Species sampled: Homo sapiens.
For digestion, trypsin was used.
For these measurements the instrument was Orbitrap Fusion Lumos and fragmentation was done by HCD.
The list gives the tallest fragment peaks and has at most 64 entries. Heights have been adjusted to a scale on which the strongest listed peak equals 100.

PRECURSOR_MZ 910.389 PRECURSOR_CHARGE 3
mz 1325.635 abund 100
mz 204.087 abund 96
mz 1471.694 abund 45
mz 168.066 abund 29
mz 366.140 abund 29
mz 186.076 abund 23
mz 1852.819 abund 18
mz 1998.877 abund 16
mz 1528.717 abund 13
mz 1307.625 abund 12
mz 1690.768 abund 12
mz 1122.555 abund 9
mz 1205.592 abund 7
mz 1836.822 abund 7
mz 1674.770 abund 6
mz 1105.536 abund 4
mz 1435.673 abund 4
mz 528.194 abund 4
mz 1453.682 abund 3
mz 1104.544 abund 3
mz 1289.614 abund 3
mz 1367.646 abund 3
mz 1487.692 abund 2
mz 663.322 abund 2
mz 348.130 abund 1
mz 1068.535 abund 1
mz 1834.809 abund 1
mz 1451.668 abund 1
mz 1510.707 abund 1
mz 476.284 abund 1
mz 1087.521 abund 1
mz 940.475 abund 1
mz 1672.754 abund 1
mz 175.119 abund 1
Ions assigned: {"HexNAc-2H2O": 168.066, "y(1)": 175.119, "HexNAc-H2O": 186.076, "HexNAc": 204.087, "HexHexNAc": 366.140, "y(4)": 476.284, "Hex2HexNAc": 528.194, "Y1^2+": 663.322, "Y0": 1122.555, "Y1": 1325.635, "Y1+Fuc": 1471.694, "Y2": 1528.717, "Y2+Fuc": 1674.770, "Y3": 1690.768, "Y4": 1852.819}
Proposed peptide: EQQFN(+1606.59)STIR
Conf.: fairly high
Modified residues: an N-glycan of composition HexNAc4Hex4Fuc1 on N5
Calculated monoisotopic mass: 2728.1332 Da
Explained intensity: 84%
Bond coverage: 2 of 8